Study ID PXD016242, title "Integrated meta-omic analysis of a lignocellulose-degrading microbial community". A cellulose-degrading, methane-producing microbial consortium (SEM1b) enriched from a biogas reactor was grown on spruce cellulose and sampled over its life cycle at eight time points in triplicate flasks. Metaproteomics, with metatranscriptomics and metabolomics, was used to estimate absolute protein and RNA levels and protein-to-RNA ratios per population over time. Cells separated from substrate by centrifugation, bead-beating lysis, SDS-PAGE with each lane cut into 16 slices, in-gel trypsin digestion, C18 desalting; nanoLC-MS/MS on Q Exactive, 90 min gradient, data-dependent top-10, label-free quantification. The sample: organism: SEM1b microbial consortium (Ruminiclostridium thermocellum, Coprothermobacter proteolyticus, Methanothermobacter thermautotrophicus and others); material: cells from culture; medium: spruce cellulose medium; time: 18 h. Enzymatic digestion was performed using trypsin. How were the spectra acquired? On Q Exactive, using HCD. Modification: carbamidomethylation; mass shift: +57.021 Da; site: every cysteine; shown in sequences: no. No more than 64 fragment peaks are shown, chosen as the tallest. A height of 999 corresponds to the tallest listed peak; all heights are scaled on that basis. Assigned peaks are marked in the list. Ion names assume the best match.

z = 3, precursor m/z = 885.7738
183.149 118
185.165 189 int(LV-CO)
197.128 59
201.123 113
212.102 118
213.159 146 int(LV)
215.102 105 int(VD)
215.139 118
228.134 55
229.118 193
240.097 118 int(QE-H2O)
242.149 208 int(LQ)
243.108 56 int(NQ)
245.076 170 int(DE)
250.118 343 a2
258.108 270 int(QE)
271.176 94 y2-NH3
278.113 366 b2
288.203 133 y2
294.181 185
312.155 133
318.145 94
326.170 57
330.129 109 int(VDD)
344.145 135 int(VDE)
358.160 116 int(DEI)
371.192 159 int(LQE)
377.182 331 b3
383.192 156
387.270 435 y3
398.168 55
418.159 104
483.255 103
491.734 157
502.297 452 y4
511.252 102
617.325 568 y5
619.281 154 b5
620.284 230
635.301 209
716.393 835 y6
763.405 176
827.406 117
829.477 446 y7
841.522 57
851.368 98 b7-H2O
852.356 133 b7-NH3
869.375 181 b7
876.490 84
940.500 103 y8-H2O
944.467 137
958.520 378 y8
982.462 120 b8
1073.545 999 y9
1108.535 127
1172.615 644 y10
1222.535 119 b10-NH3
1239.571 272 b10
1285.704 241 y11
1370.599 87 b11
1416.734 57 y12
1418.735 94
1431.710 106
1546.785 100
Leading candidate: NYVNQSYLQEMLVDEIVDDVLR
Posterior probability: 99%
Not ruled out: none
Elemental formula: C116H183N29O40S
Precursor error: +3.7 ppm
Backbone bonds with an ion: 16 of 21
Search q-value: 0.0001
Protein match: Trigger factor (tig, B5Y8Q5)
Position in protein: 54-75
Protein's organism: Coprothermobacter proteolyticus
Measured neutral mass: 2654.300 Da
Residues whose order the peaks leave open: N1-Y2, N4-Q5, S6-Y7, Q9-E10, L21-R22